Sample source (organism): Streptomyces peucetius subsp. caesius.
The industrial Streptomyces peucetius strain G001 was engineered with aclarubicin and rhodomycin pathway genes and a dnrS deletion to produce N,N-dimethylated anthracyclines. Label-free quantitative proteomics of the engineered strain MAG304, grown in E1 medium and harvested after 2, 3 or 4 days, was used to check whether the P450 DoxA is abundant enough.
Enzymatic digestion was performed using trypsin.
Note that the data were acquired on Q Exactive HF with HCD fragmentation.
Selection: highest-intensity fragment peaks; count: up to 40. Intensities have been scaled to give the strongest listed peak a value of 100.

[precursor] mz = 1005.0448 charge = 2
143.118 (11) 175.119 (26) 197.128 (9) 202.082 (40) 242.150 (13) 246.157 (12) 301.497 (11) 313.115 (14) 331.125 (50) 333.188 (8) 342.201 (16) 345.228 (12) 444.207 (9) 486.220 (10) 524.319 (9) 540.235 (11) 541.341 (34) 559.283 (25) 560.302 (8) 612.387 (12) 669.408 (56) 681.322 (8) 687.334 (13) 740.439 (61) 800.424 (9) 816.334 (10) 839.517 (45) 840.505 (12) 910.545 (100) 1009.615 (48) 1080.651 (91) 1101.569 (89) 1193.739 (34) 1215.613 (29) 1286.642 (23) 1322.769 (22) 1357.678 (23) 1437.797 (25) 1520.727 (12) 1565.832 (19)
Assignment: NSEIQDEIAVAVAGAPVVAR - 0.90
Mods: none | Chemical formula: C86H145N25O30 | Precursor mass error: +8.0 ppm | Share of listed intensity explained: 69% | Bonds covered: 17 of 19 | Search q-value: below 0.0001 | Precursor neutral mass: 2008.075 Da
Interpreted peaks: 910.545 -> y10+, 1080.651 -> y12+, 740.439 -> y8+, 669.408 -> y7+, 331.125 -> b3+, 1009.615 -> y11+, 839.517 -> y9+, 202.082 -> b2+, 1193.739 -> y13+, 541.341 -> y5+, 175.119 -> y1+, 1437.797 -> y15+, 1322.769 -> y14+, 313.115 -> b3-H2O+, 242.150 -> internal IQ, 612.387 -> y6+, 246.157 -> y2+, 345.228 -> y3+, 816.334 -> b7+, 486.220 -> internal EIQD, 444.207 -> b4+, 524.319 -> y5-NH3+, 197.128 -> internal PV
Apparently also in the isolation window: LLDFYAANPGFIQPESAR, charge 2, m/z 1005.01; its peaks: 333.188 -> y3+, 342.201 -> b3+, 559.283 -> y5+, 800.424 -> y7+, 1101.569 -> y10+, 1215.613 -> y11+, 1286.642 -> y12+, 1357.678 -> y13+